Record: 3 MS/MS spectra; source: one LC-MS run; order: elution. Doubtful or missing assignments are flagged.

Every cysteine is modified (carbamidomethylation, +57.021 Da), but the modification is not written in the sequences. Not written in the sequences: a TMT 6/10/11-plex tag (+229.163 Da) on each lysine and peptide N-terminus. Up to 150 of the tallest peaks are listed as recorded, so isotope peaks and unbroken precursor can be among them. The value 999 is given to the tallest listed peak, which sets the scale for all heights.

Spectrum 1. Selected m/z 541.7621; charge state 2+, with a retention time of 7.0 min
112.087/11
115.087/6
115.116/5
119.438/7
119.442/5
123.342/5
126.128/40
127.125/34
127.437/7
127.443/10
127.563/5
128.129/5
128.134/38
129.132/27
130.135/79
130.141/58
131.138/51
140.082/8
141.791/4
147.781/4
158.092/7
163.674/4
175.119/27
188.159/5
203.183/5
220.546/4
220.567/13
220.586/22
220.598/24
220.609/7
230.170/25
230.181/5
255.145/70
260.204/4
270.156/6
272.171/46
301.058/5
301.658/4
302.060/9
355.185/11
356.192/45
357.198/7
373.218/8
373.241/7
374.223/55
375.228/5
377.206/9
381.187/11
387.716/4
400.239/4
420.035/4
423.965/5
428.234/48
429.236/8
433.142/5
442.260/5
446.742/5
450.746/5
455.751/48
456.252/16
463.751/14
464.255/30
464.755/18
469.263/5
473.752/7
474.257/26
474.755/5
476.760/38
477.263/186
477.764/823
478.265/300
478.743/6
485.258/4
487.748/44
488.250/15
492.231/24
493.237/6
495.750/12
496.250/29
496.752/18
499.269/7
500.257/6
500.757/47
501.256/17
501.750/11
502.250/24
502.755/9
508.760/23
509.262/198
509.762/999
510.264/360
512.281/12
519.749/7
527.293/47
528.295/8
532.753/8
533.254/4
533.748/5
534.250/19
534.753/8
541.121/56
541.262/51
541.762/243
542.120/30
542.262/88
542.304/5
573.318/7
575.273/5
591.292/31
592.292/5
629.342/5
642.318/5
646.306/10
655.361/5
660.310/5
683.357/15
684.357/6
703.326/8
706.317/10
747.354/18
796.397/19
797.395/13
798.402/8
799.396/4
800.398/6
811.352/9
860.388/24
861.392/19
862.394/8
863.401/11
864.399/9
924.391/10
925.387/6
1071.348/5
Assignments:
y1 175.119
y2 272.171
y5 591.292
y6 706.317
b1 377.206
b2 492.231
b5 811.352
y1-NH3 158.092
y2-NH3 255.145
b2-CH4SO 428.234
b3-CH4SO 485.258
b5-CH4SO 747.354
precursor-CH4SO++ 509.762
precursor-H2O++ 532.753
precursor++ 541.762
imm. R-NH3 112.087
tag ion 230.170
reporter 126.128
reporter 127.125
reporter 128.129
reporter 128.134
reporter 129.132
reporter 130.135
reporter 130.141
reporter 131.138
b2-CH4SO iso1 429.236
b2 iso1 493.237
precursor-CH4SO++ iso1 510.264
precursor-H2O++ iso1 533.254
precursor++ iso1 542.262
y5 iso1 592.292
Leading candidate: M[+15.9949]DGFDPR [about even]

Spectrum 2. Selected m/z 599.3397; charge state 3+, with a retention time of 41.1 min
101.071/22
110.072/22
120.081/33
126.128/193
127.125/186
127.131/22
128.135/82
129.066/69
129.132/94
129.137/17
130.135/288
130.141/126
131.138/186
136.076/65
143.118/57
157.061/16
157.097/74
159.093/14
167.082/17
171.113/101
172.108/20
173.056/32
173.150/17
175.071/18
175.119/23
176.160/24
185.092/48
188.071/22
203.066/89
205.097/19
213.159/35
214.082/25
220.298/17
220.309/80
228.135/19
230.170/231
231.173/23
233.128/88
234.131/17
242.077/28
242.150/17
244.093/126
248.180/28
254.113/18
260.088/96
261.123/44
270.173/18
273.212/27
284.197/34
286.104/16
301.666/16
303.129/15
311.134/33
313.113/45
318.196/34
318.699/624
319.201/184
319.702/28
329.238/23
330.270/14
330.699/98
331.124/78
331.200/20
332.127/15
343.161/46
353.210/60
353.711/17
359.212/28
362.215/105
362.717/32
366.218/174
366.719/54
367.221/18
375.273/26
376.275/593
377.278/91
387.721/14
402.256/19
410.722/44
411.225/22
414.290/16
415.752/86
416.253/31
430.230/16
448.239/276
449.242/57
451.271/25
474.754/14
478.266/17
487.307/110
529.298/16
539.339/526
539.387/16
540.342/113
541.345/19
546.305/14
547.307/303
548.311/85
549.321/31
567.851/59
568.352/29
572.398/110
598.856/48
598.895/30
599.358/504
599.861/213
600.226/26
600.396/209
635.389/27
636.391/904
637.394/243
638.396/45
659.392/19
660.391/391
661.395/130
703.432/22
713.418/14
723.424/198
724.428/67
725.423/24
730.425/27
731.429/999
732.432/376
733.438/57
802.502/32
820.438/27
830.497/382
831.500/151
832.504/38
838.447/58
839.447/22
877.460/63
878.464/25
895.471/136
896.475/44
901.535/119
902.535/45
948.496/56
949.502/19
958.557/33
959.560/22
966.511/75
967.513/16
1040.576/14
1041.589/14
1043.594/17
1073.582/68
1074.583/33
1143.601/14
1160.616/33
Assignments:
y1 376.275
y2 539.339
y2++ 270.173
y3 636.391
y3++ 318.699
y4 723.424
y4++ 362.215
y5 838.447
y6 895.471
y7 966.511
b1 448.239
b2 547.307
b3 660.391
b4 731.429
b5 830.497
b6 901.535
b7 958.557
b8 1073.582
b9 1160.616
y4-H2O++ 353.210
y5-H2O 820.438
y5-H2O++ 410.722
y6-H2O 877.460
y7-H2O 948.496
y7-H2O++ 474.754
b2-H2O 529.298
b4-H2O 713.418
a4 703.432
a5 802.502
internal AG-CO 101.071
internal AG 129.066
internal AV-CO 143.118
internal SP-CO 157.097
internal SP-H2O 167.082
internal AV 171.113
internal GD 173.056
internal DS-CO 175.071
internal SP 185.092
internal DS 203.066
internal VL 213.159
internal VAG 228.135
internal PY-CO 233.128
internal GDS-H2O 242.077
internal AVA 242.150
internal AGD 244.093
internal GDS 260.088
internal PY 261.123
internal VLA 284.197
internal AGDS 331.124
internal VAGD 343.161
imm. Y 136.076
imm. W 159.093
tag ion 230.170
reporter 126.128
reporter 127.125
reporter 127.131
reporter 128.135
reporter 129.132
reporter 129.137
reporter 130.135
reporter 130.141
reporter 131.138
tag ion iso1 231.173
internal PY-CO iso1 234.131
y3++ iso1 319.201
y3++ iso2 319.702
internal AGDS iso1 332.127
y4-H2O++ iso1 353.711
y4++ iso1 362.717
y1 iso1 377.278
y5-H2O++ iso1 411.225
b1 iso1 449.242
y2 iso1 540.342
y2 iso2 541.345
b2 iso1 548.311
y3 iso1 637.394
y3 iso2 638.396
b3 iso1 661.395
y4 iso1 724.428
b4 iso1 732.432
b4 iso2 733.438
b5 iso1 831.500
b5 iso2 832.504
y5 iso1 839.447
y6-H2O iso1 878.464
y6 iso1 896.475
b6 iso1 902.535
y7-H2O iso1 949.502
b7 iso1 959.560
y7 iso1 967.513
b8 iso1 1074.583
Leading candidate: W[+31.9898]VLAVAGDSPYK [highly likely]
Modifications: dioxidation on W1
Molecular formula: C78[13C]8H132N16[15N]2O23
Calculated monoisotopic mass: 1794.9922 Da
Intensity explained: 80%

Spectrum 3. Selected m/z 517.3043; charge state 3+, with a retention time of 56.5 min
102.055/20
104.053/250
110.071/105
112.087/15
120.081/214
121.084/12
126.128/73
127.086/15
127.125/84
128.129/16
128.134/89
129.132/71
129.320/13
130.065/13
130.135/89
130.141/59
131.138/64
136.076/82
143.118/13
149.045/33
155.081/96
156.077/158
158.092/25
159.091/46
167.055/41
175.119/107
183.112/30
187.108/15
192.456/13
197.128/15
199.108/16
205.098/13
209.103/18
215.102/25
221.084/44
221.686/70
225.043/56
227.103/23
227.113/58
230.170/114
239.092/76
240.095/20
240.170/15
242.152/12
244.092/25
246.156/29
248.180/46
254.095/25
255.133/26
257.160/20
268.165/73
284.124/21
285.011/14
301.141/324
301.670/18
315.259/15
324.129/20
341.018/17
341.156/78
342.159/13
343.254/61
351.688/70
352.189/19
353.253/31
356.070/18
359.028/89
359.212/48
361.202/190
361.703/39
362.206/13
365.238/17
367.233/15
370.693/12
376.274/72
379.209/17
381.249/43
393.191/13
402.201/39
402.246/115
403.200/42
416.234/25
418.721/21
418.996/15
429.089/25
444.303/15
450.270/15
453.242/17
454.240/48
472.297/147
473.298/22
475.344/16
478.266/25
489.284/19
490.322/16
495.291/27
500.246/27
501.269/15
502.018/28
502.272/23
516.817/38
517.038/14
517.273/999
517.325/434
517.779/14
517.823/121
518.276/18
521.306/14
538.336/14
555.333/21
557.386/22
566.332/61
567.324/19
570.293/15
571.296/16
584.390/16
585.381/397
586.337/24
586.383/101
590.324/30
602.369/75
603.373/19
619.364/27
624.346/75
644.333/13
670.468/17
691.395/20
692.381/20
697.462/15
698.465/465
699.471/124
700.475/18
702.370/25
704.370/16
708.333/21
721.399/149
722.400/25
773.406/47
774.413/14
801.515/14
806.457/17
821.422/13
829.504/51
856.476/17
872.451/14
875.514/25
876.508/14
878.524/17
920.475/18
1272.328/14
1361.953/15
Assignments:
y1 156.077
y2 227.113
y3 341.156
y4 454.240
y5 567.324
y6 624.346
y7 721.399
y7++ 361.202
b1 359.212
b2 472.297
b3 585.381
b4 698.465
b5 829.504
y2-H2O 209.103
y3-NH3 324.129
y7-NH3 704.370
a2 444.303
a3 557.386
a4 670.468
a5 801.515
internal PG-CO 127.086
internal PG 155.081
internal PGL 268.165
internal PGLI 381.249
internal PGLIN 495.291
internal PGLINA 566.332
imm. E 102.055
imm. M 104.053
imm. H 110.071
tag ion 230.170
reporter 126.128
reporter 127.125
reporter 128.129
reporter 128.134
reporter 129.132
reporter 130.135
reporter 130.141
reporter 131.138
y3 iso1 342.159
y7++ iso1 361.703
y7++ iso2 362.206
b2 iso1 473.298
b3 iso1 586.383
b4 iso1 699.471
b4 iso2 700.475
y7 iso1 722.400
Leading candidate: ELLLMPGLINAH [almost certain]
Modifications: only the fixed ones
Molecular formula: C68[13C]4H121N16[15N]O18S
Calculated monoisotopic mass: 1548.8901 Da
Intensity explained: 44%

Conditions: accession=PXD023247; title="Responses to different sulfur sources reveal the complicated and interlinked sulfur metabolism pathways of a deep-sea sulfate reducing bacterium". Taxonomy: Oceanidesulfovibrio marinus. Sample details: run type: fraction series; strain: CS1; material: cells. Proteins were proteolysed with trypsin. MS/MS on Q Exactive Plus, fragmentation by HCD.